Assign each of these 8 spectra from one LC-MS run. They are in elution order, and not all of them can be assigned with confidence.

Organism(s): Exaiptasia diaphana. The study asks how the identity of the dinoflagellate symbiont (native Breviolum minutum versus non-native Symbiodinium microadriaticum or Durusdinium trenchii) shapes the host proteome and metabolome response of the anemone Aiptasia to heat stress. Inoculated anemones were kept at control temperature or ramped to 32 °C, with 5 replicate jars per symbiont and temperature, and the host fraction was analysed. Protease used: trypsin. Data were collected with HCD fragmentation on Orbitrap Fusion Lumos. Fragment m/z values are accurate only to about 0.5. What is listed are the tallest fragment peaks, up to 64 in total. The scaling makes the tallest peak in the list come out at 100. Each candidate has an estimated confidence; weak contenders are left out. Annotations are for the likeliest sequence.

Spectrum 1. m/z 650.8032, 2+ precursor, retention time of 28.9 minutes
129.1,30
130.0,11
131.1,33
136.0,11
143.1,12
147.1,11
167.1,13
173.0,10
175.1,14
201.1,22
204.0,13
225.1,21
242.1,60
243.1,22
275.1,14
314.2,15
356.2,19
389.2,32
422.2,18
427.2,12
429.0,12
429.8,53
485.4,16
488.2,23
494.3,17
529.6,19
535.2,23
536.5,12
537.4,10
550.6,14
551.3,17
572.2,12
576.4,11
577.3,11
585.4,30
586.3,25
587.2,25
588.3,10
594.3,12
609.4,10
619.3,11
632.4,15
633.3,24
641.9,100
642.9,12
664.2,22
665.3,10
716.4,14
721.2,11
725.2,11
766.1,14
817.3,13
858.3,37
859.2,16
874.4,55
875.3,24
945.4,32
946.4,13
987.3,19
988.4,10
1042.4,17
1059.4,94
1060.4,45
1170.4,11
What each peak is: y1 (175.1), y3 (422.2), y4 (535.2), y5 (664.2), y6 (858.3), y6++ (429.8), y7 (987.3), y7++ (494.3), b2 (201.1), b3 (314.2), b6 (766.1), b5-H2O (619.3), a2 (173.0), parent-H2O++ (641.9), y5 M+1 (665.3), y6 M+1 (859.2), y7 M+1 (988.4)
Ranked matches:
1) EALEH(cam)EISC(cam)R (75%)
2) something else (25%)

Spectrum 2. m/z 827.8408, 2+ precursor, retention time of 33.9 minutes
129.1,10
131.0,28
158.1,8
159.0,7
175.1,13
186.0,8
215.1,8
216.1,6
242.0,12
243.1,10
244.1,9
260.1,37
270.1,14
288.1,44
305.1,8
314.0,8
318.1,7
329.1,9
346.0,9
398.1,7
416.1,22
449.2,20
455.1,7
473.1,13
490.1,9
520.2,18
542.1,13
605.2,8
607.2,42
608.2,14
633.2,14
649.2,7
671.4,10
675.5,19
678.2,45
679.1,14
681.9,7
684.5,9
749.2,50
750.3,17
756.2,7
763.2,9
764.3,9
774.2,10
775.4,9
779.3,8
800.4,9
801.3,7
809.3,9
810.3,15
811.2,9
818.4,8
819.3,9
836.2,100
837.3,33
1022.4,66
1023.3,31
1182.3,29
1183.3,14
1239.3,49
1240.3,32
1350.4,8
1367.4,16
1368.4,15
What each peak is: y1 (175.1), y4 (449.2), y5 (520.2), y6 (607.2), y7 (678.2), y8 (749.2), y9 (836.2), y10 (1022.4), y11 (1182.3), y12 (1239.3), y13 (1367.4), y13++ (684.5), b2 (288.1), b3 (416.1), b4 (473.1), b5 (633.2), y1-NH3 (158.1), y2-NH3 (318.1), y9-H2O (818.4), y13-NH3 (1350.4), b2-H2O (270.1), b3-H2O (398.1), b4-H2O (455.1), a1 (131.0), a2 (260.1), a5 (605.2), y6 M+1 (608.2), y7 M+1 (679.1), y8 M+1 (750.3), y9 M+1 (837.3), y10 M+1 (1023.3), y11 M+1 (1183.3), y12 M+1 (1240.3), y13 M+1 (1368.4)
Ranked matches:
1) (cam)-TEQGC(cam)WSAASAGGC(cam)R (55%)
2) TE(cam)QGC(cam)WSAASAGGC(cam)R (15%)
3) something else (30%)
The peaks do not settle the modification site.

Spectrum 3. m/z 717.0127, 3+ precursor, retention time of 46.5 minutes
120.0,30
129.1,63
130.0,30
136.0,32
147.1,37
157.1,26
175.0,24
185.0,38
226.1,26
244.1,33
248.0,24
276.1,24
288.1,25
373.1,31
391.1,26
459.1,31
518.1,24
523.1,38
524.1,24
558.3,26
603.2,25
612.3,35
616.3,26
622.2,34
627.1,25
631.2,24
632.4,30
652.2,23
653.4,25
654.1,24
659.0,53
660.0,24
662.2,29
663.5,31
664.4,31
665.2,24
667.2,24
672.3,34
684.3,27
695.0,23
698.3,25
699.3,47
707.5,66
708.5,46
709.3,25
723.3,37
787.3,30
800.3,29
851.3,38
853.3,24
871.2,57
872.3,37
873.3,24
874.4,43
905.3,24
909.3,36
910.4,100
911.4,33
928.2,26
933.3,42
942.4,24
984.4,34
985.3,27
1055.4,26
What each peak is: y1 (175.0), y4 (523.1), y5 (622.2), y6 (723.3), y7 (851.3), b2 (244.1), b5 (672.3), b6 (800.3), b8 (984.4), b9 (1055.4), y1-H2O (157.1), y3-H2O (391.1), b2-H2O (226.1), b5-H2O (654.1), b7-H2O (853.3), b15++ or b7 (871.2)
Ranked matches:
1) KDLEE(cam)QALANEQTVNSM(ox)R (35%)
2) KDLE(cam)EQALANEQTVNSM(ox)R (35%)
3) something else (30%)
The peaks do not settle the modification site.

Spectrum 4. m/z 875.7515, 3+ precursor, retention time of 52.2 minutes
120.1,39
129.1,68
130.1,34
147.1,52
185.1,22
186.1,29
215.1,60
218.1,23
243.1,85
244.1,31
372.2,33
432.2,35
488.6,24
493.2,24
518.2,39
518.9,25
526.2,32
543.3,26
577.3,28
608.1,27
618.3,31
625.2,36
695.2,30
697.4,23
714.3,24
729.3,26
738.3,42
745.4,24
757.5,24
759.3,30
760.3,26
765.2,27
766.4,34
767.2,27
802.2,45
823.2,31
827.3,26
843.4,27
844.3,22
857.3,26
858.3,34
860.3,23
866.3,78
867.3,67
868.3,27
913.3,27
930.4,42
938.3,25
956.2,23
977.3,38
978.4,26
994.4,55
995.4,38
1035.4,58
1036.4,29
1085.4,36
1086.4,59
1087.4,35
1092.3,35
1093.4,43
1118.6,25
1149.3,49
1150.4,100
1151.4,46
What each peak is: y1 (147.1), y3 (432.2), y5 (618.3), y6 (765.2), y7 (866.3), y8 (994.4), y9 (1093.4), y10 (1150.4), b2 (243.1), b3 (372.2), b7 (827.3), b8 (956.2), b9 (1085.4), b12++ (738.3), b13++ (766.4), b16++ (930.4), b13-H2O++ (757.5), a2 (215.1), imm F (120.1), y8 M+1 (995.4), y10 M+1 (1151.4)
Ranked matches:
1) LEEAQKQEEFNQGVQTM(ox)GEWVK selected as M+1 (99%)
Chemical formula: C113H174N30O40S
Intensity explained: 41%
Stretches of unproven order: L1-E2, A4-Q7, F10-Q12, G18-E19, W20-V21

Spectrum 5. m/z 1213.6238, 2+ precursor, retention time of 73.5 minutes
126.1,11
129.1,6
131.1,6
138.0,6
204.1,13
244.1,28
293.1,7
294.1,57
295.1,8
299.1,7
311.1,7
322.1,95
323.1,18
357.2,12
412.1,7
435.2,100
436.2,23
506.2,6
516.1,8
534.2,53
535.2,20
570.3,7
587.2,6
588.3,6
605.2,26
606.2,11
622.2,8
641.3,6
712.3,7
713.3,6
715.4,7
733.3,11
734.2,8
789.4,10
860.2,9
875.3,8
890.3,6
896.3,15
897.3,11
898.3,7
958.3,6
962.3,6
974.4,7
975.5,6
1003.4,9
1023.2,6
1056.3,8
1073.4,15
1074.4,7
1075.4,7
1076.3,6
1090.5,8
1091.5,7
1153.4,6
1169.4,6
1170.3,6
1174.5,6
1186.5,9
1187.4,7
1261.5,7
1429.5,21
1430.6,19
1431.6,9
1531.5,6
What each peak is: y2 (244.1), y3 (357.2), y5 (570.3), y6 (641.3), y7 (712.3), y8 (875.3), y10 (1003.4), y11 (1090.5), y13 (1261.5), y15 (1429.5), b2 (322.1), b3 (435.2), b4 (534.2), b5 (605.2), b6 (733.3), b7 (896.3), y1-H2O (129.1), y11-NH3 (1073.4), y12-H2O (1186.5), y13-H2O++ (622.2), b4-H2O (516.1), b5-H2O (587.2), a1 (131.1), a2 (294.1), a4 (506.2), b3 M+1 (436.2), b4 M+1 (535.2), b5 M+1 (606.2), b7 M+1 (897.3), y11-NH3 M+1 (1074.4), y11 M+1 (1091.5), y15 M+1 (1430.6)
Ranked matches:
1) (cam)-TYIVAQYTPAGNSGAYAANVLPK (75%)
2) something else (25%)

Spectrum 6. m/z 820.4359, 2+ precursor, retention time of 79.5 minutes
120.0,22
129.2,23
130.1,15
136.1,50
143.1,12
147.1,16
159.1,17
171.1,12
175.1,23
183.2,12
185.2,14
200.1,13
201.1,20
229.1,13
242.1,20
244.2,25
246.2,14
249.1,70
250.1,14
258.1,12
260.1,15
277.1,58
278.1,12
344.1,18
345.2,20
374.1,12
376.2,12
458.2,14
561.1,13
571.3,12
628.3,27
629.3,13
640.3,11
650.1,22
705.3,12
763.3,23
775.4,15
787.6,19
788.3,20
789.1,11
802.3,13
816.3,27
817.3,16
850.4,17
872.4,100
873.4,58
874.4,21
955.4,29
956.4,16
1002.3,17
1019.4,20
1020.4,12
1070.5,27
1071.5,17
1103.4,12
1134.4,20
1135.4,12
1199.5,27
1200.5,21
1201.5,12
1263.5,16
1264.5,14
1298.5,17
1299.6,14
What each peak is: y1 (175.1), y2 (246.2), y3 (345.2), y4 (458.2), y5 (571.3), y6 (628.3), y7 (775.4), y8 (872.4), y9 (1019.4), y10 (1134.4), y11 (1263.5), b2 (277.1), b3 (376.2), y2-NH3 (229.1), a2 (249.1), imm F (120.0), y6 M+1 (629.3), y8 M+1 (873.4), y9 M+1 (1020.4), y10 M+1 (1135.4), y11 M+1 (1264.5)
Ranked matches:
1) YIVEDM(ox)PFGLIVAR selected as M+1 (99%)
Chemical formula: C76H119N17O21S
Intensity explained: 42%
Stretches of unproven order: Y1-I2

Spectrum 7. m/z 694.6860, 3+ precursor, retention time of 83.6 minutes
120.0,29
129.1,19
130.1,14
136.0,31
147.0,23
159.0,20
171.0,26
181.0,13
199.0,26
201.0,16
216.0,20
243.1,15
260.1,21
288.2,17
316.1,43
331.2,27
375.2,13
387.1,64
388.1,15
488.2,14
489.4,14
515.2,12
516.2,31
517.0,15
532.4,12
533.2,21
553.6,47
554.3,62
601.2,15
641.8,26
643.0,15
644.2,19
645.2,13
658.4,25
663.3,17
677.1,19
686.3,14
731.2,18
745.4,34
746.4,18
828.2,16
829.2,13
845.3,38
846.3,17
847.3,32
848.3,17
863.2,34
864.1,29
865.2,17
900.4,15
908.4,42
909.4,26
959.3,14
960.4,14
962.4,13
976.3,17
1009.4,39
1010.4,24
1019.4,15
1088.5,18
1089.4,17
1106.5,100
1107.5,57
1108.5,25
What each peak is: no assignments
Ranked matches: none found

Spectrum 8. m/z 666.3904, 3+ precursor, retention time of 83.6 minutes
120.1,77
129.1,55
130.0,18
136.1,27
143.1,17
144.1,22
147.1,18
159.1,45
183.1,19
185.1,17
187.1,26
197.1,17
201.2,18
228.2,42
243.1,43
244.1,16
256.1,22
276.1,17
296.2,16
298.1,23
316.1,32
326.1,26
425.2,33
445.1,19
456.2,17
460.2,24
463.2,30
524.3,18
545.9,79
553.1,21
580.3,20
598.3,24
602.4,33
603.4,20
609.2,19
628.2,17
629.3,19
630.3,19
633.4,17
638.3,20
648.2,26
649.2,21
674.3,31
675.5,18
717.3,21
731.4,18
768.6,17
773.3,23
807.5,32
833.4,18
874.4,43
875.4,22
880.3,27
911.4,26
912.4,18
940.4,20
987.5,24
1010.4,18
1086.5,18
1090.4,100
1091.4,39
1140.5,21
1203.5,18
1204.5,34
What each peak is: y1 (147.1), y2 (276.1), y4 (460.2), y6 (674.3), y7 (773.3), y8 (874.4), y9 (987.5), y10 (1086.5), b2 (256.1), b8 (911.4), b8++ (456.2), b9 (1010.4), a2 (228.2), a1 or y1-H2O (129.1), y8 M+1 (875.4), b8 M+1 (912.4)
Ranked matches:
1) (cam)-VVDTKDPVVLTVTILAEK (70%)
2) something else (30%)